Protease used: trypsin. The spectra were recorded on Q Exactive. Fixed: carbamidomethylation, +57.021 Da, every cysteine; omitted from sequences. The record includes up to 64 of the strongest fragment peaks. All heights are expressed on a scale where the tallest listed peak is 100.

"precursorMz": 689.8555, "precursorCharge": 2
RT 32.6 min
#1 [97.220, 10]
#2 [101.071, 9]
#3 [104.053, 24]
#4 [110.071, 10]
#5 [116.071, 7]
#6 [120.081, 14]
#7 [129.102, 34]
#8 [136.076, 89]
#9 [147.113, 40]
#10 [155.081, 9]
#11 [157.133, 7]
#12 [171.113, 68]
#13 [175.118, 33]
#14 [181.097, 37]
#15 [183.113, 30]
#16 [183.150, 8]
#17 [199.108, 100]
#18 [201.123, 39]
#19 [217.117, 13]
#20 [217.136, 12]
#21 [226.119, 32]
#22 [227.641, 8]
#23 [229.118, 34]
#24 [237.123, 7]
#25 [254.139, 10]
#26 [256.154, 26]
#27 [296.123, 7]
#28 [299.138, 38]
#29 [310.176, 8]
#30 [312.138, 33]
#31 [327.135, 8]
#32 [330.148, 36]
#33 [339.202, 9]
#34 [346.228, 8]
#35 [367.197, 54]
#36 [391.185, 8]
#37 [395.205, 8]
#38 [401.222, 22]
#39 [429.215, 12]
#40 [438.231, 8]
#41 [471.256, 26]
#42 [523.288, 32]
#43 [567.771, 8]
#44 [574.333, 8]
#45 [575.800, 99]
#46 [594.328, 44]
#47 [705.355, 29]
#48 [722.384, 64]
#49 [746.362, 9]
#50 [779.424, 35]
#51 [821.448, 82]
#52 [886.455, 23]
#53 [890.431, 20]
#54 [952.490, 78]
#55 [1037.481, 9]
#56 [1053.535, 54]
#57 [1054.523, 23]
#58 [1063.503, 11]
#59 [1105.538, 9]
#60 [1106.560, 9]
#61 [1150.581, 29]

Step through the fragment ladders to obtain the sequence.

A precursor at m/z 689.8555 with charge 2+ means a neutral mass of 1377.696 Da.

The y-ion series, read from the C-terminus, with a start of 19.018 (water plus a proton):
y1 147.113: +128.095 = K
y2 310.176: +163.063 = Y
y3 367.197: +57.021 = G
y ion 523.288: +156.091 = a gap consistent with R, or G + V
y ion 594.328: +71.040 = A
y ion 722.384: +128.056 = Q
y ion 821.448: +99.064 = V
y ion 952.490: +131.042 = M
y ion 1053.535: +101.045 = T
y ion 1150.581: +97.046 = P
Subtract the last y ion from the whole peptide (MH+): 228.12 = a gap consistent with D + L/I, or E + V

These steps get as far as <gap 228.12>PTMVQA<gap 156.091>GYK, leaving the gaps open.

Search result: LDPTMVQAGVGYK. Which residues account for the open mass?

LD accounts for the 228.12 gap (calc. 228.111).
GV accounts for the 156.091 gap (calc. 156.090).
The whole peptide comes to 1377.696 Da, against 1377.696 measured.

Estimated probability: 99%
Peaks accounted for:
101.071,imm Q
104.053,imm M
129.102,y1-H2O
136.076,imm Y
147.113,y1
171.113,int. PT-CO
181.097,int. PT-H2O
199.108,int. PT
201.123,a2
229.118,b2
310.176,y2
312.138,int. PTM-H2O
330.148,int. PTM
367.197,y3
429.215,int. PTMV
523.288,y5
575.800,y11++
594.328,y6
705.355,y7-NH3
722.384,y7
821.448,y8
952.490,y9
1053.535,y10
1150.581,y11